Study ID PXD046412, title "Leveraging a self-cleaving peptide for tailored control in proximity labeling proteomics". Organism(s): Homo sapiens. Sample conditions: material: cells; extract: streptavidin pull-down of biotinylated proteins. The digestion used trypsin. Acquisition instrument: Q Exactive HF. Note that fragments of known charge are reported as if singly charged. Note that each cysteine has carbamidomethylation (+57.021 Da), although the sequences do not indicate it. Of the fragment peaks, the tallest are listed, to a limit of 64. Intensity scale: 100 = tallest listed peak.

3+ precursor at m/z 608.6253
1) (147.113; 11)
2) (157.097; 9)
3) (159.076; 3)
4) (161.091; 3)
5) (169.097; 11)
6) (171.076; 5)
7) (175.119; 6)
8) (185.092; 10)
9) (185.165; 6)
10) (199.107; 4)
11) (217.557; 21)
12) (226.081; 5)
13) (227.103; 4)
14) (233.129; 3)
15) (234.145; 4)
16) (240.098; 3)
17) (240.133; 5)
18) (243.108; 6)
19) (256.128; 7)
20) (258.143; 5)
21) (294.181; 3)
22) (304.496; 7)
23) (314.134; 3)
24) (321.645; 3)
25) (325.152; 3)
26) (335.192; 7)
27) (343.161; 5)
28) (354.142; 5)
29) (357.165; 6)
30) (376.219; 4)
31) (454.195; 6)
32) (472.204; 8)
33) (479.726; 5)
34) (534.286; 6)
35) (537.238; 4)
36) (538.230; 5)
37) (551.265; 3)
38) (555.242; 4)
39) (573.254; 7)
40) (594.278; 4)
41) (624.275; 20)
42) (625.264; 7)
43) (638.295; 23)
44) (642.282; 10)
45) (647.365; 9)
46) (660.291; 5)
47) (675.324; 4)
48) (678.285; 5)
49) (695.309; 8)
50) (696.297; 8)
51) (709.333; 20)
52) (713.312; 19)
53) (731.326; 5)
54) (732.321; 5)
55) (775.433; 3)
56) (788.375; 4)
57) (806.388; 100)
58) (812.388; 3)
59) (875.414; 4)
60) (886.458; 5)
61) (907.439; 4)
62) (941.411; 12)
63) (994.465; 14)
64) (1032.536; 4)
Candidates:
* QNQTTSAVSTPASSETSK (confidence 0.99)
PTMs: none
Chemical formula: C72H122N22O33
Theoretical neutral mass: 1822.8545 Da
Mass error: -0.2 ppm
Cleavages seen: 13 of 17
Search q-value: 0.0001
Observed mass: 1822.854 Da
Annotated peaks:
mz,ion
147.113,y(1)
159.076,int(SA)
169.097,int(PA)
199.107,int(TP)
226.081,b(2)-NH3
234.145,y(2)
240.133,int(SAV-H2O)
243.108,b(2)
256.128,int(PAS)
258.143,int(SAV)
335.192,y(3)
343.161,int(PASS)
354.142,b(3)-NH3
472.204,int(PASSE)
551.265,y(5)
555.242,b(5)-H2O
573.254,b(5)
638.295,y(6)
642.282,b(6)-H2O
660.291,b(6)
709.333,y(7)
713.312,b(7)-H2O
731.326,b(7)
788.375,y(8)-H2O
806.388,y(8)
812.388,b(8)-H2O
907.439,y(9)
994.465,y(10)